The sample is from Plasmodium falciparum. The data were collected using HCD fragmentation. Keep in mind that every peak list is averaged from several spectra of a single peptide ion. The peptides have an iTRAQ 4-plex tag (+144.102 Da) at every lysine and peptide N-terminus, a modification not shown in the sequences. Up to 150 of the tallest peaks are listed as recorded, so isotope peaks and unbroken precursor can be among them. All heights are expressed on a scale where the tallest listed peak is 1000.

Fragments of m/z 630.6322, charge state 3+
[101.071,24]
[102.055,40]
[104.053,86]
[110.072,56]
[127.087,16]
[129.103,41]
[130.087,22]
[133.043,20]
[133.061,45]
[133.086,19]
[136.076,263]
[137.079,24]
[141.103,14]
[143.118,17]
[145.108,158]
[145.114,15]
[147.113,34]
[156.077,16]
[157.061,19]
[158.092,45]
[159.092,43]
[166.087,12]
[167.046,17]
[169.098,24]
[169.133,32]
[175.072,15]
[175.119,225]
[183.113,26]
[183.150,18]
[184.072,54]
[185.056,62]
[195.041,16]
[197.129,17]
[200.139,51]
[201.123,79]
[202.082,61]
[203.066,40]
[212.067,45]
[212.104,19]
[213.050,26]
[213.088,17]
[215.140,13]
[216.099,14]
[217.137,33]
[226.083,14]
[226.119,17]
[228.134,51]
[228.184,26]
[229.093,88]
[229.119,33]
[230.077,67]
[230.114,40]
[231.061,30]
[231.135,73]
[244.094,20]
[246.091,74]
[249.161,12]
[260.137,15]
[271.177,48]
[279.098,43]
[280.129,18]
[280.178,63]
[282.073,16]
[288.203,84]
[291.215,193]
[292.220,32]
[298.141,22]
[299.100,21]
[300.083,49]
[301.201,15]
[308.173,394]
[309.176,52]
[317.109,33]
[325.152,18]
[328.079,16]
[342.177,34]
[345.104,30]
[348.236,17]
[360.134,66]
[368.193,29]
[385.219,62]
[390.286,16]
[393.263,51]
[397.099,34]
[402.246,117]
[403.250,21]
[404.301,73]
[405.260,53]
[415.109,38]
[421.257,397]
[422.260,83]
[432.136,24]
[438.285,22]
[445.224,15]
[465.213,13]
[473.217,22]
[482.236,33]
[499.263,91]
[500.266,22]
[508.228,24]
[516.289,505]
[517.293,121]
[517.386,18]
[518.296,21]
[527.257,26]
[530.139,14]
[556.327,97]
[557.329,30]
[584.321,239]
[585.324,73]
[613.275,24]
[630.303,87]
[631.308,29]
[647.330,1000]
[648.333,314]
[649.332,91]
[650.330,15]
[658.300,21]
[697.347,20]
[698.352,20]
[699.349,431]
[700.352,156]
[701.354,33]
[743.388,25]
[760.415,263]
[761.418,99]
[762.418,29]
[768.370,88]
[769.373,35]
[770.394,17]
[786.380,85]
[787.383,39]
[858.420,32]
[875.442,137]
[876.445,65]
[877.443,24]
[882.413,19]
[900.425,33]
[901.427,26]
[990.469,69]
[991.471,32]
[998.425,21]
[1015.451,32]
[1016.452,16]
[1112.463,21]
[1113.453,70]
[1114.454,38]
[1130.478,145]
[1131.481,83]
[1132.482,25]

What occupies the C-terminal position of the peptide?
R, that is, arginine.

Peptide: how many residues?
A total of 14 residues.

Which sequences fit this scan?
YIYDSNDDIMNNLR [near certain]

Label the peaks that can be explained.
175.119 (y1); 288.203 (y2); 402.246 (y3); 516.289 (y4); 647.330 (y5); 760.415 (y6); 875.442 (y7); 990.469 (y8); 308.173 (b1); 421.257 (b2); 584.321 (b3); 699.349 (b4); 786.380 (b5); 900.425 (b6); 1015.451 (b7); 1130.478 (b8); 158.092 (y1-NH3); 271.177 (y2-NH3); 385.219 (y3-NH3); 499.263 (y4-NH3); 743.388 (y6-NH3); 858.420 (y7-NH3); 768.370 (b5-H2O); 882.413 (b6-H2O); 998.425 (b7-NH3); 1112.463 (b8-H2O); 1113.453 (b8-NH3); 280.178 (a1); 393.263 (a2); 556.327 (a3); 175.072 (DS-CO internal); 184.072 (SN-H2O internal); 185.056 (DS-H2O internal); 200.139 (NL-CO internal); 201.123 (DI-CO internal); 202.082 (SN internal); 203.066 (DS internal); 228.134 (NL internal); 229.093 (NN internal); 229.119 (DI internal); 230.077 (ND internal); 231.061 (DD internal); 246.091 (MN internal); 279.098 (YD internal); 299.100 (DSN-H2O internal); 317.109 (DSN internal); 342.177 (NNL internal); 345.104 (NDD internal); 360.134 (MNN internal); 432.136 (DSND internal); 473.217 (IMNN internal); 104.053 (imm. M); 136.076 (imm. Y); 145.108 (whole tag); 137.079 (imm. Y iso1); 309.176 (b1 iso1); 403.250 (y3 iso1); 422.260 (b2 iso1); 500.266 (y4-NH3 iso1); 517.293 (y4 iso1); 518.296 (y4 iso2); 557.329 (a3 iso1); 585.324 (b3 iso1); 648.333 (y5 iso1); 649.332 (y5 iso2); 650.330 (y5 iso3); 700.352 (b4 iso1); 701.354 (b4 iso2); 761.418 (y6 iso1); 762.418 (y6 iso2); 769.373 (b5-H2O iso1); 787.383 (b5 iso1); 876.445 (y7 iso1); 877.443 (y7 iso2); 901.427 (b6 iso1); 991.471 (y8 iso1); 1016.452 (b7 iso1); 1114.454 (b8-NH3 iso1); 1131.481 (b8 iso1); 1132.482 (b8 iso2)

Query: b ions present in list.
b1, b2, b3, b4, b5, b6, b7 and b8.